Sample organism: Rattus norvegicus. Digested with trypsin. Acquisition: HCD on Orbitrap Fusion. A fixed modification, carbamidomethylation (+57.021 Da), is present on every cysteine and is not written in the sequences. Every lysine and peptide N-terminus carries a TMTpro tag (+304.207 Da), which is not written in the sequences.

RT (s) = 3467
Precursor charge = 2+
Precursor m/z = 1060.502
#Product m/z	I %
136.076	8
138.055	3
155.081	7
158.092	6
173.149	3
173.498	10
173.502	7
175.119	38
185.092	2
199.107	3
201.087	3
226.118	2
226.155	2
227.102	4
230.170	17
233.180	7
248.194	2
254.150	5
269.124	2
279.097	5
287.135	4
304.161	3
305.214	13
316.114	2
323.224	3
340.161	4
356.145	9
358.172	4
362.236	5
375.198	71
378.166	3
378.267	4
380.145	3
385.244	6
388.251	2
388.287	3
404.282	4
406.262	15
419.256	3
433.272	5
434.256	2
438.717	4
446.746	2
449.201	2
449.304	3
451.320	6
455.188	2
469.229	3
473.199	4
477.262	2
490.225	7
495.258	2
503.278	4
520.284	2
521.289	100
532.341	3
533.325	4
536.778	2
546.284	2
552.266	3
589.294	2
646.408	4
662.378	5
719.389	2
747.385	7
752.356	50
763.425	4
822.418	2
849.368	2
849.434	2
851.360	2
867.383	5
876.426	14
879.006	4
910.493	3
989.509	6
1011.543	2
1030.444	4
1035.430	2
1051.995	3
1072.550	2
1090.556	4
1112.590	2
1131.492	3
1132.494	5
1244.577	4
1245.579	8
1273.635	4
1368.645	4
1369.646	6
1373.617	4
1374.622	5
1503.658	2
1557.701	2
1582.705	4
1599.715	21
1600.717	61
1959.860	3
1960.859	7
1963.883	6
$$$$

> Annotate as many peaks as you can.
[(175.119, "y(1) +R"), (304.161, "y(2) +E"), (375.198, "y(3) +A"), (490.225, "y(4) +D"), (589.294, "y(5) +V"), (752.356, "y(6) +Y"), (867.383, "y(7) +D"), (1030.444, "y(8) +Y"), (1131.492, "y(9) +T"), (1244.577, "y(10) +L"), (1373.617, "y(11) +E"), (1599.715, "y(13) +PE"), (406.262, "b(1) +T"), (521.289, "b(2) +D"), (747.385, "b(4) +PE"), (876.426, "b(5) +E"), (989.509, "b(6) +L"), (1090.556, "b(7) +T"), (1368.645, "b(9) +YD"), (158.092, "y(1)-NH3"), (287.135, "y(2)-NH3"), (358.172, "y(3)-NH3"), (473.199, "y(4)-NH3"), (849.368, "y(7)-H2O"), (503.278, "b(2)-H2O"), (1072.550, "b(7)-H2O"), (378.267, "a(1)"), (719.389, "a(4)"), (1051.995, "parent-NH3 2+"), (199.107, "int(PE-CO)"), (201.087, "int(AE)"), (227.102, "int(PE)"), (279.097, "int(YD)"), (316.114, "int(DAE)"), (356.145, "int(PEE)"), (378.166, "int(DYV)"), (380.145, "int(TYD)"), (449.201, "int(YVDA)"), (469.229, "int(PEEL)"), (136.076, "immonium Y"), (305.214, "cleaved tag"), (1132.494, "y(9) isotope"), (1369.646, "b(9) isotope"), (1374.622, "y(11) isotope")]

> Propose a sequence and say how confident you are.
1) TDPEELTYDYVDAER (secure)

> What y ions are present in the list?
y1, y2, y3, y4, y5, y6, y7, y8, y9, y10, y11 and y13.

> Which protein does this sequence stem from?
Actin filament-associated protein 1-like 2 (Afap1l2, A0A8I5ZSJ9), residues 481 to 495 (shared; other genes: 2).